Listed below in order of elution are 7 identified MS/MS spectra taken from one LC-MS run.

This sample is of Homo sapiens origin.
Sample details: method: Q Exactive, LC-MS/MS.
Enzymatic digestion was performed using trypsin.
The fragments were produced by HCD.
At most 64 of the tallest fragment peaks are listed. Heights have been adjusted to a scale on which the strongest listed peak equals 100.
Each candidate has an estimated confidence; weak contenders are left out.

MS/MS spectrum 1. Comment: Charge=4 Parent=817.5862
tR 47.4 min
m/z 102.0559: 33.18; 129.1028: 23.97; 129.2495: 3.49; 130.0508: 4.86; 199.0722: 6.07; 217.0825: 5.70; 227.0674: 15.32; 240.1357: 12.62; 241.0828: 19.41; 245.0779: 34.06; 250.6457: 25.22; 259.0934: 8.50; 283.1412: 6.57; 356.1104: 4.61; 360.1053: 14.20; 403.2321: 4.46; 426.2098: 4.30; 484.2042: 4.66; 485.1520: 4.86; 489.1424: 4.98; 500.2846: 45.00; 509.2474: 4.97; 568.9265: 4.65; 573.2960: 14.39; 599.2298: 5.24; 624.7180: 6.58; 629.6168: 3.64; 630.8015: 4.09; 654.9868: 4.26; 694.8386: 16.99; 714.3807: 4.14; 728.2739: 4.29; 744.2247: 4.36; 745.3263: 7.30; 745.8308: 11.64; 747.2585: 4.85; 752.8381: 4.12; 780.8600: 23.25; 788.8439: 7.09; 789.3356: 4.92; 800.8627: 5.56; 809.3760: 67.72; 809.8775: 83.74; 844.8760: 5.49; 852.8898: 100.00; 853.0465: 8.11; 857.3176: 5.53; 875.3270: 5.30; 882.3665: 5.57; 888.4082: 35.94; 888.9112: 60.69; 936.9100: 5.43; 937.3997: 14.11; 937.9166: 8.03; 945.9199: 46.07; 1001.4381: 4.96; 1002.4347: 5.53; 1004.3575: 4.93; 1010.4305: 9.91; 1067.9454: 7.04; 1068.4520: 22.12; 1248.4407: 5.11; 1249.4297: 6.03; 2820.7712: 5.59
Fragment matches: 102.0559 (a1), 129.1028 (y1-H2O), 217.0825 (int ED-CO), 227.0674 (int ED-H2O), 240.1357 (b2-H2O), 241.0828 (int EE-H2O), 245.0779 (int ED), 259.0934 (int EE), 360.1053 (int EDD), 484.2042 (b4-H2O), 568.9265 (y14 3+), 573.2960 (y8 2+), 599.2298 (b5-H2O), 624.7180 (b10 2+), 630.8015 (y9 2+), 694.8386 (y10 2+), 728.2739 (b6-H2O), 780.8600 (y12 2+), 800.8627 (y13-NH3 2+), 809.3760 (y13 2+), 809.8775 (y13 2+ isotope), 852.8898 (y14 2+), 857.3176 (b7-H2O), 875.3270 (b7), 888.4082 (y15 2+), 888.9112 (y15 2+ isotope), 936.9100 (y16-H2O 2+), 937.3997 (y16-NH3 2+), 945.9199 (y16 2+), 1001.4381 (y17-H2O 2+), 1004.3575 (b8), 1010.4305 (y17 2+), 1067.9454 (y18 2+), 1248.4407 (b10)
Call: EKEDDEEEEDEDASGGDQDQEERRWNK
P(correct): 90%
Alternative assignments: nothing close
PTMs: none
Share of listed intensity explained: 75%
Bond coverage: 12 of 26

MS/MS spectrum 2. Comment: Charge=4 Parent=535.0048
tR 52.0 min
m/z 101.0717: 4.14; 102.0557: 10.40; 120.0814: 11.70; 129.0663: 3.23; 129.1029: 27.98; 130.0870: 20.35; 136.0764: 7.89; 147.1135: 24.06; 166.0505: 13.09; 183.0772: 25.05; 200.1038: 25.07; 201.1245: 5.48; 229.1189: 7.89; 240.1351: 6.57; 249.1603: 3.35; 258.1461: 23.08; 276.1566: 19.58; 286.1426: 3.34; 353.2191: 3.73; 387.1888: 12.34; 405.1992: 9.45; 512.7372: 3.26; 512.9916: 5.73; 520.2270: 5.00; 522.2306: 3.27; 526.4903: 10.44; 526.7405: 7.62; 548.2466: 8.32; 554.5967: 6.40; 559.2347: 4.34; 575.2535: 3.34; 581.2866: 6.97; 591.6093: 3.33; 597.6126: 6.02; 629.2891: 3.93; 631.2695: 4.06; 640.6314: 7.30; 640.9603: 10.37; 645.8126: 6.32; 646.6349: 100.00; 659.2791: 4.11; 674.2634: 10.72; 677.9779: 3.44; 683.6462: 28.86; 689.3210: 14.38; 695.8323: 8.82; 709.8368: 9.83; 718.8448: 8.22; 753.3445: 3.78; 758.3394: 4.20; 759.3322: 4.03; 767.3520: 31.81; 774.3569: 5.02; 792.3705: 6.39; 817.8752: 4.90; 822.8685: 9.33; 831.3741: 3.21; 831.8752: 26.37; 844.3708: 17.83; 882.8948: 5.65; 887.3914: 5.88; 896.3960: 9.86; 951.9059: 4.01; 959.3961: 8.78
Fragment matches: 101.0717 (imm(Q)), 102.0557 (imm(E)), 120.0814 (imm(F)), 129.1029 (y1-H2O), 130.0870 (y1-NH3), 147.1135 (y1), 183.0772 (b2-NH3), 200.1038 (b2), 201.1245 (int DL-CO), 229.1189 (int DL), 258.1461 (y2-H2O), 276.1566 (y2), 387.1888 (y3-H2O), 405.1992 (y3), 520.2270 (y4), 548.2466 (int FERD), 554.5967 (y13 3+), 575.2535 (y9 2+), 597.6126 (y14 3+), 646.6349 (y15 3+), 689.3210 (y16 3+), 695.8323 (y11 2+), 753.3445 (y12 2+)
Call: AQFERDLQTRDEQN(deam)EEK
P(correct): 95%
Alternative assignments: nothing close
PTMs: deamidation on N14
Share of listed intensity explained: 54%
Bond coverage: 11 of 16

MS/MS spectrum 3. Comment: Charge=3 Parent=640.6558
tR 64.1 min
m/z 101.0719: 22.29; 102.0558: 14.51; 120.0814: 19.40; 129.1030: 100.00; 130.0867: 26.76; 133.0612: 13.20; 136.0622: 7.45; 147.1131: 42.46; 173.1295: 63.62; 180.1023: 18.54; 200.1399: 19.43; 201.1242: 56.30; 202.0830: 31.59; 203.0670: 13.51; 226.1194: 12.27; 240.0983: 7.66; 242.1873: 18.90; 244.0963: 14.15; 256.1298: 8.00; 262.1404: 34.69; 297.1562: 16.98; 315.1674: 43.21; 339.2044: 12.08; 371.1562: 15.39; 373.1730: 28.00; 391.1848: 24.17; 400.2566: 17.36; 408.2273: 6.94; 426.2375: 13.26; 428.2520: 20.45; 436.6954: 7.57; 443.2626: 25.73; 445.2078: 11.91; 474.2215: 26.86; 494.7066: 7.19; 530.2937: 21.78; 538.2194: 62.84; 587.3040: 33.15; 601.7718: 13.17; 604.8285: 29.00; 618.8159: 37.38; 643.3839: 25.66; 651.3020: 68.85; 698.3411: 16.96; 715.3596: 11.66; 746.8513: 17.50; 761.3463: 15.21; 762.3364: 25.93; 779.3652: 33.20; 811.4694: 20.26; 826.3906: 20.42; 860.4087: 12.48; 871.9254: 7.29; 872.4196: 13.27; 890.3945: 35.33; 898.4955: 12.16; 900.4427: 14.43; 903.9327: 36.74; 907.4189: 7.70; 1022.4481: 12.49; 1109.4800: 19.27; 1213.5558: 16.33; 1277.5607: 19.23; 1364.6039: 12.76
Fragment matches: 101.0719 (imm(Q)), 102.0558 (imm(E)), 129.1030 (y1-H2O), 130.0867 (y1-NH3), 147.1131 (y1), 173.1295 (a2), 201.1242 (b2), 202.0830 (int SN), 203.0670 (int SD), 242.1873 (int LK), 256.1298 (int SPA), 262.1404 (y2), 297.1562 (b3-H2O), 315.1674 (b3), 371.1562 (int PASD), 373.1730 (y3-H2O), 391.1848 (y3), 400.2566 (a4), 428.2520 (b4), 443.2626 (int SNLK), 445.2078 (y7-H2O 2+), 474.2215 (y4-CH4SO), 538.2194 (y4), 587.3040 (y5-CH4SO), 643.3839 (b6), 651.3020 (y5), 715.3596 (y6-CH4SO), 746.8513 (y13 2+), 761.3463 (y6-H2O), 762.3364 (y6-NH3), 779.3652 (y6), 811.4694 (b8), 860.4087 (y15 2+), 890.3945 (y7-NH3), 898.4955 (b9), 903.9327 (y16 2+), 907.4189 (y7), 1022.4481 (y8), 1109.4800 (y9), 1277.5607 (y11), 1364.6039 (y12)
Call: ISNLKSPASDQQLM(ox)EDK
P(correct): 99%
Alternative assignments: nothing close
PTMs: oxidation on M14
Share of listed intensity explained: 77%
Bond coverage: 15 of 16

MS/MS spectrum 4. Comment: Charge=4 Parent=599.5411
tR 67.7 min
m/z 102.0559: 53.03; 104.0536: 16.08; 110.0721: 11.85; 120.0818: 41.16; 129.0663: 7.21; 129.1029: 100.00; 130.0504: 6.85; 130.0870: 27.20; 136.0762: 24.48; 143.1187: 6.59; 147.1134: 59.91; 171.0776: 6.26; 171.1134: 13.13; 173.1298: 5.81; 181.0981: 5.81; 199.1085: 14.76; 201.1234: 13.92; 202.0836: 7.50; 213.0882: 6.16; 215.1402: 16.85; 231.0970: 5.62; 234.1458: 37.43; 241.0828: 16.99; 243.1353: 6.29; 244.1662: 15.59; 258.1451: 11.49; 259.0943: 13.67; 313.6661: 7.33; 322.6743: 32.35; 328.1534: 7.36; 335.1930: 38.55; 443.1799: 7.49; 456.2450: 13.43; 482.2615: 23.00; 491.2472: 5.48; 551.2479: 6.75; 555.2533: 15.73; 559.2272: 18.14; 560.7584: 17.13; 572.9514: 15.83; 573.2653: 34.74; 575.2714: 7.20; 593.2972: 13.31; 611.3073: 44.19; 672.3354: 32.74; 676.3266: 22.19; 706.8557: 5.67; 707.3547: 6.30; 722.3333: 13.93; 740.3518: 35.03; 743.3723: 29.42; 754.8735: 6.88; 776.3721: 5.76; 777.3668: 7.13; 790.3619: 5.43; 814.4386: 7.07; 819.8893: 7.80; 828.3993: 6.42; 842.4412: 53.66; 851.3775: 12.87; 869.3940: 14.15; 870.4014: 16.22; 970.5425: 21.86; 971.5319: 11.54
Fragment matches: 102.0559 (imm(E)), 120.0818 (imm(F)), 129.1029 (y1-H2O), 130.0870 (y1-NH3), 143.1187 (int VA-CO), 147.1134 (y1), 171.1134 (int VA), 173.1298 (int TV-CO), 181.0981 (int PT-H2O), 199.1085 (int PT), 201.1234 (int TV), 213.0882 (int ET-H2O), 231.0970 (int ET), 234.1458 (y2), 241.0828 (int EE-H2O), 259.0943 (int EE), 328.1534 (b6-NH3 2+), 335.1930 (y3), 443.1799 (int PTEN(deam)), 456.2450 (int KPTE), 482.2615 (y4), 555.2533 (b5-H2O), 573.2653 (b5), 575.2714 (y15 3+), 593.2972 (y5-H2O), 611.3073 (y5), 672.3354 (b6), 706.8557 (b13 2+), 707.3547 (b13 2+ isotope), 722.3333 (y6-H2O), 740.3518 (y6), 743.3723 (b7), 754.8735 (b14-H2O 2+), 819.8893 (b15-NH3 2+), 828.3993 (b15 2+), 842.4412 (b8), 851.3775 (y7-H2O), 869.3940 (y7), 970.5425 (b9)
Call: ADRETVAVKPTEN(deam)NEEEFTSK
P(correct): 85%
Alternative assignments: ADRETVAVKPTENN(deam)EEEFTSK (confidence 10%)
PTMs: deamidation on N13
Share of listed intensity explained: 74%
Bond coverage: 13 of 20

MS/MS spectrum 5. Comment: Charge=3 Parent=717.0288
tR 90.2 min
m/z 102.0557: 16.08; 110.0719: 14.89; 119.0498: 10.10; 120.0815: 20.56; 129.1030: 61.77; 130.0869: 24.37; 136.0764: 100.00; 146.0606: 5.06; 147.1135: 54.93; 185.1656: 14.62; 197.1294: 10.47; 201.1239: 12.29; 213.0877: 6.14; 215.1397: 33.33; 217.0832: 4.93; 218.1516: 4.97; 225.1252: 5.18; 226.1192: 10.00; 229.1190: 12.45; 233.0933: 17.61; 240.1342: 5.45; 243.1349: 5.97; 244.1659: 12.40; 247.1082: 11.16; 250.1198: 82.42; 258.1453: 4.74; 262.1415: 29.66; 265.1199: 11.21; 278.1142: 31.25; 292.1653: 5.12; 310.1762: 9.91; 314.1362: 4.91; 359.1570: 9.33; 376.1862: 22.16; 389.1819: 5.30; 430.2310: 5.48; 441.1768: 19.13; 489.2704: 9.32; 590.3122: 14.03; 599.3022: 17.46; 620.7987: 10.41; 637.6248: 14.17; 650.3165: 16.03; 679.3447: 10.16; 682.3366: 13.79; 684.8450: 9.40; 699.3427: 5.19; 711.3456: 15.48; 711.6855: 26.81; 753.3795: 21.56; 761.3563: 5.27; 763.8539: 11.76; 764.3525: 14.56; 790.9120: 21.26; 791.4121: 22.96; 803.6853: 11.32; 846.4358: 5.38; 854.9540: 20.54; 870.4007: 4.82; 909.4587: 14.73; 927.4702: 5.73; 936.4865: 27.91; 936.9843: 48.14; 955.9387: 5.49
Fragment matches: 102.0557 (imm(E)), 129.1030 (y1-H2O), 130.0869 (y1-NH3), 136.0764 (imm(Y)), 147.1135 (y1), 197.1294 (int TL-H2O), 215.1397 (int TL), 247.1082 (int YT-H2O), 250.1198 (a2), 262.1415 (y2), 265.1199 (int YT), 278.1142 (b2), 292.1653 (int YK), 359.1570 (y3-NH3), 376.1862 (y3), 441.1768 (b3), 489.2704 (y4), 590.3122 (y5), 620.7987 (b10 2+), 711.3456 (precursor-NH3 3+), 711.6855 (precursor-NH3 3+ isotope), 753.3795 (y6), 790.9120 (y14 2+), 791.4121 (y14 2+ isotope), 846.4358 (y15-NH3 2+), 854.9540 (y15 2+), 909.4587 (y8), 927.4702 (y16-H2O 2+), 936.4865 (y16 2+), 936.9843 (y16 2+ isotope)
Call: NYYKLRTEGDGVYTLNDK
P(correct): 99%
Alternative assignments: nothing close
PTMs: none
Share of listed intensity explained: 70%
Bond coverage: 10 of 17

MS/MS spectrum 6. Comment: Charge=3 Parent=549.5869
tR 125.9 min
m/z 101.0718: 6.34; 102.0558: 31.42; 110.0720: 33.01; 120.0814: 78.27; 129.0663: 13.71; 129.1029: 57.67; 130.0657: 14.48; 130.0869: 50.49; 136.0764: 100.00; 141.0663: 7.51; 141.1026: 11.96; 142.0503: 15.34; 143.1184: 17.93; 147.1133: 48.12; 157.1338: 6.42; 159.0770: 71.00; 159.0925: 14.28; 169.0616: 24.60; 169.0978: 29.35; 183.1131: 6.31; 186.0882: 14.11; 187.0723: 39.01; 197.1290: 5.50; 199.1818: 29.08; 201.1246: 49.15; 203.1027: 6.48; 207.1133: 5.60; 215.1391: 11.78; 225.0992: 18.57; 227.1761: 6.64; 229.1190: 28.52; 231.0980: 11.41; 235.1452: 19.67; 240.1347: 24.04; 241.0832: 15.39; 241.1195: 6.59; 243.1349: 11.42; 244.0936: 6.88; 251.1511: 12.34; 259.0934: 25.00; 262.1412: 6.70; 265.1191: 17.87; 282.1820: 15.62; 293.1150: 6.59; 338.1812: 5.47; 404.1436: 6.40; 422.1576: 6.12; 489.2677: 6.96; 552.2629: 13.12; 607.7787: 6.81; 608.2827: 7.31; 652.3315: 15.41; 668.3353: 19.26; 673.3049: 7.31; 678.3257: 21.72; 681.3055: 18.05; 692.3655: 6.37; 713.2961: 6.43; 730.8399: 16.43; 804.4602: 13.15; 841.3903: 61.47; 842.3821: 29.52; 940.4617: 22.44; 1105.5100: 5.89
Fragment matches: 102.0558 (imm(E)), 129.1029 (y1-H2O), 130.0869 (y1-NH3), 136.0764 (imm(Y)), 147.1133 (y1), 159.0770 (a2), 169.0616 (b2-H2O), 187.0723 (b2), 262.1412 (y2), 404.1436 (int EEY-H2O), 422.1576 (int EEY), 552.2629 (y8 2+), 607.7787 (y9-H2O 2+), 608.2827 (y9-NH3 2+), 678.3257 (y5), 681.3055 (y10 2+), 730.8399 (y11 2+), 841.3903 (y6), 940.4617 (y7)
Call: N(deam)AVEEYVYEMRDK
P(correct): 99%
Alternative assignments: nothing close
PTMs: deamidation on N1
Share of listed intensity explained: 46%
Bond coverage: 8 of 12

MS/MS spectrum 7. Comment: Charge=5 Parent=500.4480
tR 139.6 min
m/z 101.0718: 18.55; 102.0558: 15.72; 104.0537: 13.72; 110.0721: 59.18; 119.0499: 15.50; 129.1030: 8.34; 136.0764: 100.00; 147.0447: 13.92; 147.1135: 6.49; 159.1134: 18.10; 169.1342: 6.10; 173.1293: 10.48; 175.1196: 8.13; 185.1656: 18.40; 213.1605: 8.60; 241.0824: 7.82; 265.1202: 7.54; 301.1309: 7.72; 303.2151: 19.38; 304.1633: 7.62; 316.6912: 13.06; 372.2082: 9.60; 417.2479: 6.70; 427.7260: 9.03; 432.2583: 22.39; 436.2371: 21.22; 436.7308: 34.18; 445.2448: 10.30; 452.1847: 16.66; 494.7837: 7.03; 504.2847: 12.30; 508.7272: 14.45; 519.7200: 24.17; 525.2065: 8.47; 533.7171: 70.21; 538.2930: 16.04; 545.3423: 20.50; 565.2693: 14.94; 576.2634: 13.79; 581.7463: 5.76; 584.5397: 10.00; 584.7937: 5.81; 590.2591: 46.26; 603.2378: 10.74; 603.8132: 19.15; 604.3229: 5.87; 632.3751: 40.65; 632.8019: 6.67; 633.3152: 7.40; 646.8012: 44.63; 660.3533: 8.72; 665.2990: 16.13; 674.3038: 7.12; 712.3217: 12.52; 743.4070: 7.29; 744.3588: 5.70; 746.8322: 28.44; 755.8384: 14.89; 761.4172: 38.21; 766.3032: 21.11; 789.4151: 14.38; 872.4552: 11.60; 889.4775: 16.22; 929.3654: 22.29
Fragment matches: 101.0718 (imm(Q)), 102.0558 (imm(E)), 104.0537 (imm(M)), 110.0721 (imm(H)), 129.1030 (y1-H2O), 136.0764 (imm(Y)), 147.1135 (y1), 265.1202 (a2), 301.1309 (int YH), 303.2151 (y2), 316.6912 (y5 2+), 372.2082 (y6-H2O 2+), 432.2583 (y3), 436.2371 (y7-H2O 2+), 436.7308 (y7-NH3 2+), 445.2448 (y7 2+), 525.2065 (b8-NH3 2+), 533.7171 (b8 2+), 538.2930 (y9 2+), 545.3423 (y4), 581.7463 (b9-NH3 2+), 590.2591 (b9 2+), 603.8132 (y10 2+), 632.3751 (y5), 646.8012 (b10 2+), 660.3533 (y11 2+), 712.3217 (b11 2+), 743.4070 (y6-H2O), 746.8322 (b12-H2O 2+), 755.8384 (b12 2+), 761.4172 (y6), 766.3032 (b6), 872.4552 (y7-NH3), 889.4775 (y7), 929.3654 (b7)
Call: YERDSN(deam)YHLLMSVQESLERK
P(correct): 99%
Alternative assignments: nothing close
PTMs: deamidation on N6
Share of listed intensity explained: 72%
Bond coverage: 14 of 19